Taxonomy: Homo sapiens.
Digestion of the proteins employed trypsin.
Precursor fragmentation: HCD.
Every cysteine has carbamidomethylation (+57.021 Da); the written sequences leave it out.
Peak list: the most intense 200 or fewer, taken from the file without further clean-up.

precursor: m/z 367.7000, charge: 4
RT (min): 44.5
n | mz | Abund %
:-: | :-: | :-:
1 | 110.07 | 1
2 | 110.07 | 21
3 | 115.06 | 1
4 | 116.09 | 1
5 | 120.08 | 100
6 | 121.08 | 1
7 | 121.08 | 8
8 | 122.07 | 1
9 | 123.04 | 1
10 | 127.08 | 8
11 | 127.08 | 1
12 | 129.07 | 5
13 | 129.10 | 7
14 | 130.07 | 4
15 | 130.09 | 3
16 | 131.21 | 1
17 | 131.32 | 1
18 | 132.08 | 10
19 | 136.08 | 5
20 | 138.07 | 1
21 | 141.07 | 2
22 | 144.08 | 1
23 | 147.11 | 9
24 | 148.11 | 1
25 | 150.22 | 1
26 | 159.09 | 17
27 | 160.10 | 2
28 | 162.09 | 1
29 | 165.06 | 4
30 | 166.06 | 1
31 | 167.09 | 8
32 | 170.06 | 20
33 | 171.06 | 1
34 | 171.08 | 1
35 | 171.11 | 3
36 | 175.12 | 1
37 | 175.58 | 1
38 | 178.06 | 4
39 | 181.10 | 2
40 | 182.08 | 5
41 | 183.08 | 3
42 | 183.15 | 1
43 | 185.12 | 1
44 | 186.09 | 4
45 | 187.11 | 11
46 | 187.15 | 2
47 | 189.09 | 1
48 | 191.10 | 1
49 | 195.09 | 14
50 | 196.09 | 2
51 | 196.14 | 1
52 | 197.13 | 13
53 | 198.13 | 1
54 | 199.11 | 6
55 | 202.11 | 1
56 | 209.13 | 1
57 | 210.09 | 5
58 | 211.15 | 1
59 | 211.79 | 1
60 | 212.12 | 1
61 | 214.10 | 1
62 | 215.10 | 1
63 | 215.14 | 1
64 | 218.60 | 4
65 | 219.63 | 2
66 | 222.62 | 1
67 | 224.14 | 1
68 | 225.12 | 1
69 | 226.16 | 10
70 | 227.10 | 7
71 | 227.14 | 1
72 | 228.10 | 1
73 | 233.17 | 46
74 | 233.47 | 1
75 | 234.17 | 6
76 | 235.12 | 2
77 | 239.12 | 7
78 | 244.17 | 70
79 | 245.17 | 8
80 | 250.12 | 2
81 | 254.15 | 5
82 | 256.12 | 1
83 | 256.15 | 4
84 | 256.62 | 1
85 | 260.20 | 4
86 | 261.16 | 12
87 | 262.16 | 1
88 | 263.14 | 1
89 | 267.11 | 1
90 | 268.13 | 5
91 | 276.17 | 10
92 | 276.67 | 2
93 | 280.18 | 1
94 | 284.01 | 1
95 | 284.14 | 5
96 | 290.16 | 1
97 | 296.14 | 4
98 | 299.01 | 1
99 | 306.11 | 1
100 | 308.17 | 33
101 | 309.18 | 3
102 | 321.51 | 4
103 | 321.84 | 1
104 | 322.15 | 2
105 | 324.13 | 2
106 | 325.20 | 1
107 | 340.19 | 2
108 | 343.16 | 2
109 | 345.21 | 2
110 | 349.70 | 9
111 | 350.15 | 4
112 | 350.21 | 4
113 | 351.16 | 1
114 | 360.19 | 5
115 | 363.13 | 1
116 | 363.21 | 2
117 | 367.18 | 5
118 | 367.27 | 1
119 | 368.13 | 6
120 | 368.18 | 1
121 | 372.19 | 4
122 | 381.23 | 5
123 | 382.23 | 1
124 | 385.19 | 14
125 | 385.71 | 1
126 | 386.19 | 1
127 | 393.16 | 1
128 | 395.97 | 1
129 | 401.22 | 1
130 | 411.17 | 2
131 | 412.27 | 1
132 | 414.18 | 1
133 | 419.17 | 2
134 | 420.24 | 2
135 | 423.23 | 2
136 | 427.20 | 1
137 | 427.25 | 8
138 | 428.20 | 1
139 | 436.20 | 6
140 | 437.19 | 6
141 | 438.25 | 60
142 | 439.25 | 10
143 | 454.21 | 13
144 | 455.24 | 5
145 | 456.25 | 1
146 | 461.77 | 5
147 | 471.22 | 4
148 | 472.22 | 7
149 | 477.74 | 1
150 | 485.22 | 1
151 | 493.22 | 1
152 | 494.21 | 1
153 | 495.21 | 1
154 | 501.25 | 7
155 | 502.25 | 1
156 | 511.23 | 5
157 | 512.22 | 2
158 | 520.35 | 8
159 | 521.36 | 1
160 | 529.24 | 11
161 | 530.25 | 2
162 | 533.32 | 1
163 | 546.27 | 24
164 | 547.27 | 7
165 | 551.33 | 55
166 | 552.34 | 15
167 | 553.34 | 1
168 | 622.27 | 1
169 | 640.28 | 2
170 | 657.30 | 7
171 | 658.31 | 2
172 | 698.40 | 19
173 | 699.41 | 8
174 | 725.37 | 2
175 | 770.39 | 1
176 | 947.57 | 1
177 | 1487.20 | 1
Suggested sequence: WPTSGQLFLGHPK
Match confidence: 99%
Calculated mass: 1466.7670 Da | Error: +2.6 ppm | Cleavages seen: 11 of 12 | Source protein: Plasma alpha-L-fucosidase (FUCA2, Q9BTY2) | Protein positions: 402-414 | Species: Homo sapiens | Neutral mass: 1466.771 Da | Residues whose order the peaks leave open: W1-P2
Peak labels: 147.11 (y_1), 244.17 (y_2), 381.23 (y_3), 438.25 (y_4), 219.63 (y_4 2+), 551.33 (y_5), 276.17 (y_5 2+), 698.40 (y_6), 349.70 (y_6 2+), 233.47 (y_6 3+), 284.14 (b_2), 385.19 (b_3), 472.22 (b_4), 529.24 (b_5), 657.30 (b_6), 129.10 (y_1-H2O), 130.09 (y_1-NH3), 226.16 (y_2-H2O), 227.14 (y_2-NH3), 363.21 (y_3-H2O), 420.24 (y_4-H2O), 461.77 (y_8-NH3 2+), 454.21 (b_4-H2O), 511.23 (b_5-H2O), 640.28 (b_6-NH3), 256.15 (a_2), 501.25 (a_5), 167.09 (int GH-CO), 171.08 (int TS-H2O), 171.11 (int LG), 181.10 (int PT-H2O), 186.09 (int GQ), 189.09 (int TS), 195.09 (int GH), 199.11 (int PT), 233.17 (int LF-CO), 235.12 (int HP), 261.16 (int LF), 308.17 (int LGH), 343.16 (int PTSG), 455.24 (int FLGH), 471.22 (int PTSGQ), 110.07 (Imm-H), 120.08 (Imm-F), 159.09 (Imm-W), 121.08 (Imm-F isotope), 160.10 (Imm-W isotope), 196.09 (int GH isotope), 234.17 (int LF-CO isotope), 245.17 (y_2 isotope), 262.16 (int LF isotope), 276.67 (y_5 2+ isotope), 309.18 (int LGH isotope), 350.21 (y_6 2+ isotope), 382.23 (y_3 isotope), 386.19 (b_3 isotope), 439.25 (y_4 isotope), 456.25 (int FLGH isotope), 502.25 (a_5 isotope), 530.25 (b_5 isotope), 552.34 (y_5 isotope), 553.34 (y_5 2nd isotope), 658.31 (b_6 isotope), 699.41 (y_6 isotope)